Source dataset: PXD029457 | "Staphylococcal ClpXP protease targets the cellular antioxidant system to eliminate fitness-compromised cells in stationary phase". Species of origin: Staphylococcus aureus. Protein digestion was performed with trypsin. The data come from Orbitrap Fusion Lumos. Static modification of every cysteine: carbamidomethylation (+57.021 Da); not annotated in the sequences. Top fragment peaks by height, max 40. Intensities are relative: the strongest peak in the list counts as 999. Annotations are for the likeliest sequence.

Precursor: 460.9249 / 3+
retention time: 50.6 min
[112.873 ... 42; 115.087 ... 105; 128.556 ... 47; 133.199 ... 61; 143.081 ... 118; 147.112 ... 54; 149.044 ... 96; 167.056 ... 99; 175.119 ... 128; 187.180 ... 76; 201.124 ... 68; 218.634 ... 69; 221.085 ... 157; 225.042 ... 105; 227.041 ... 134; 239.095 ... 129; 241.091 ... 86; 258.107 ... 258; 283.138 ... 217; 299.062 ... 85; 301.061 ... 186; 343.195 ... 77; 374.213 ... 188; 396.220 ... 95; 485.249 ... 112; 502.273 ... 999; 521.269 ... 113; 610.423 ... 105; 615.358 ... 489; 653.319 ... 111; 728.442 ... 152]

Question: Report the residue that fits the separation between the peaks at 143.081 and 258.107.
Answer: Observed difference: 115.026. Matching residue: aspartate (D). Residue mass: 115.027.

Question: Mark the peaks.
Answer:
175.12	y1 +R
374.21	y3 +AQ
502.27	y4 +Q
615.36	y5 +I
728.44	y6 +L
143.08	b2 +AA
258.11	b3 +D
653.32	b7
485.25	y4-NH3
521.27	b6-H2O
115.09	a2
283.14	internal-PAN
396.22	internal-LPAN

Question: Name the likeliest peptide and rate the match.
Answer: AADLPANLIQAQR
Confidence in the match: very strong

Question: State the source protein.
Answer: 6-phosphogluconate dehydrogenase, decarboxylating (gnd, Q931R3), residues 432 to 444.